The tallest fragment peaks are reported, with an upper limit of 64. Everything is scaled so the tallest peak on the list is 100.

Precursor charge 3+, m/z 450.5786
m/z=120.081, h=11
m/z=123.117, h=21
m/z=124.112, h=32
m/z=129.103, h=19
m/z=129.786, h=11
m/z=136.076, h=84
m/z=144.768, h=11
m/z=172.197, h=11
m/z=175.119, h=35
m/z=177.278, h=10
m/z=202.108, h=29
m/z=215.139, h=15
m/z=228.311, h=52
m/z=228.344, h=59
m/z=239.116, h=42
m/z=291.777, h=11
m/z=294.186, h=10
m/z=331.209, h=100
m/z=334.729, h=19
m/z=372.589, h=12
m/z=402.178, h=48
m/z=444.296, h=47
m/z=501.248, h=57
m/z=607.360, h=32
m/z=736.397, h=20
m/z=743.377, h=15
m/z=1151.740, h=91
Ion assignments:
| m/z | ion |
|---|---|
| 136.076 | imm Y |
| 175.119 | y1 |
| 239.116 | b2 |
| 331.209 | y3 |
| 402.178 | b3 |
| 444.296 | y4 |
| 501.248 | b4 |
| 607.360 | y5 |
| 736.397 | y6 |
| 743.377 | b6 |
Peptide call: THYVIEYLGVR
Match probability: 0.99
Modifications: none
Monoisotopic mass: 1348.7139 Da
Mass error: +0.0 ppm
Cleavages seen: 8 of 10
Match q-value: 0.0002
Protein: Tfp pilus assembly protein PilX (NCTC10529_01296, A0AAX2J3V8)
Species: Kingella kingae
Measured neutral mass: 1348.714 Da
Residues the ladder does not order: T1-H2, G9-V10

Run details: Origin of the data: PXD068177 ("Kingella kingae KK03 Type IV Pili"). Organism of origin: Kingella kingae PYKK081. Conditions of this sample: strain: KK03; genotype: wild type; material: purified type IV pili; medium: chocolate agar. Digestion protease: trypsin. Recorded on Orbitrap Exploris 480.